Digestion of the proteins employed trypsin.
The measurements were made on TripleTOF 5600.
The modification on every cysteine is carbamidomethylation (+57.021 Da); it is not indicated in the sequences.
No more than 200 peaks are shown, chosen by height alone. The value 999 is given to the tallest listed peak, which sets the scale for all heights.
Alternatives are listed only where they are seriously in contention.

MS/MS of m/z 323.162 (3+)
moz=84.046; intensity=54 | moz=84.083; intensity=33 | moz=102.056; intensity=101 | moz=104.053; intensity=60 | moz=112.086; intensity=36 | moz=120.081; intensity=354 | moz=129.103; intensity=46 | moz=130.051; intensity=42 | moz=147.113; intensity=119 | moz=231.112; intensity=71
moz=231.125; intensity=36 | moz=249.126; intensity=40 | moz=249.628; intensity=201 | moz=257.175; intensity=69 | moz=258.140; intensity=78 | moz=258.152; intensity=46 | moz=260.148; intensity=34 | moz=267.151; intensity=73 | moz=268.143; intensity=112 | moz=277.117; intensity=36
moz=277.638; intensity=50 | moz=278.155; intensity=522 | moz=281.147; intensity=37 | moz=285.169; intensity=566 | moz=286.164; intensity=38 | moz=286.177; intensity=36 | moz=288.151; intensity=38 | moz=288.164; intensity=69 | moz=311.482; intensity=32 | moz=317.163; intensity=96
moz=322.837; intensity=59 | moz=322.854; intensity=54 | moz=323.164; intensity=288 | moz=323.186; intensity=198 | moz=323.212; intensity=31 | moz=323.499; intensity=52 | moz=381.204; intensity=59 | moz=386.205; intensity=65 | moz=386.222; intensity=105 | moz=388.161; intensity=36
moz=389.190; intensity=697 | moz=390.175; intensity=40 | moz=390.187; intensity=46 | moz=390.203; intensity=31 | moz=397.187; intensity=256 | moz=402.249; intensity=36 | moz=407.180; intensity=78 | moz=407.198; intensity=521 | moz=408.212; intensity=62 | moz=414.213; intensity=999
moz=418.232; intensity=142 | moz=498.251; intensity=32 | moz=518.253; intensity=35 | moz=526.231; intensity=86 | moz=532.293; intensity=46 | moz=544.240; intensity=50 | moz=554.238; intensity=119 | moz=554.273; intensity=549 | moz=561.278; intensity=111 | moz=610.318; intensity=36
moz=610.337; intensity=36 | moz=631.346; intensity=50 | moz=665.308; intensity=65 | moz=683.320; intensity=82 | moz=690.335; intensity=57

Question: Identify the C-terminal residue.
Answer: Residue: lysine (K).

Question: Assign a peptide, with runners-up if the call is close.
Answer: RQEFEMK
Confidence: 98%

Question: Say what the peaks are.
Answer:
84.046	immonium E-H2O
84.083	immonium K-NH3
102.056	immonium E
104.053	immonium M
112.086	immonium R-NH3
120.081	immonium F
129.103	y1-H2O
147.113	y1
257.175	a2
267.151	b2-H2O
268.143	b2-NH3
277.638	y4²⁺
278.155	y2
281.147	b4²⁺
285.169	b2
317.163	parent-H2O³⁺
323.164	parent³⁺
323.499	parent³⁺ 13C
386.222	a3
389.190	y3-H2O
390.175	y3-NH3
397.187	b3-NH3
407.198	y3
414.213	b3
554.273	y4
561.278	b4
665.308	y5-H2O
683.320	y5
690.335	b5

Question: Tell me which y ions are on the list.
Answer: y1, y2, y3, y4 and y5.

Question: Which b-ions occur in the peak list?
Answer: b2, b3, b4 and b5.

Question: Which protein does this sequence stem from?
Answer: Alpha-2-macroglobulin (A2M, Q7SIH1, Bos taurus), residues 313 to 319.

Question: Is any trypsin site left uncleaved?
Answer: No cut occurred after R1, so the count is 1.